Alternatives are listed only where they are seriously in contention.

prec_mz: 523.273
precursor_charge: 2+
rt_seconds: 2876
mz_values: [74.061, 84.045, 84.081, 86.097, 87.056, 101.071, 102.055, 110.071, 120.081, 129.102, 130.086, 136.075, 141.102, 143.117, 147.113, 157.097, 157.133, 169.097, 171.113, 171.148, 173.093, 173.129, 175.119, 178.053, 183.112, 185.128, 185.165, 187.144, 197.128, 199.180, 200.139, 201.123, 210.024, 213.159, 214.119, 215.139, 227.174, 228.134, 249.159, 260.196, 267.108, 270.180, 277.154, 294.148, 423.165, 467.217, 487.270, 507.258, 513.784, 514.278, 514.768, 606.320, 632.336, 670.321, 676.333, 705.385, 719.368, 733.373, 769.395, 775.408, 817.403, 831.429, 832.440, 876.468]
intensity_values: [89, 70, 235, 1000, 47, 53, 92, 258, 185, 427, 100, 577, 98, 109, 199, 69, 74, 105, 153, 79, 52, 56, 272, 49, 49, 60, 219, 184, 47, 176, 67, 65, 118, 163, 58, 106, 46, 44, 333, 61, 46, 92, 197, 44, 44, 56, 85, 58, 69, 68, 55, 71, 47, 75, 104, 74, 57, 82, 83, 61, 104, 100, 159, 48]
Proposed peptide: YLVYAAAM(ox)K (confident)
Modified residues: oxidation on M8 | Calculated mass: 1044.5314 Da | Share of listed intensity explained: 43% | Bonds covered: 5 of 8 | Precursor neutral mass: 1044.531 Da
Labelled peaks:
84.081  K-NH3 immonium
86.097  L/I immonium
129.102  y1-H2O+
130.086  y1-NH3+
136.075  Y immonium
147.113  y1+
214.119  internal AAA
249.159  a2+
277.154  b2+
294.148  y2+
507.258  y5+
606.320  y6-CH4SO+
670.321  y6+
769.395  y7+

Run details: Proteolysis: trypsin.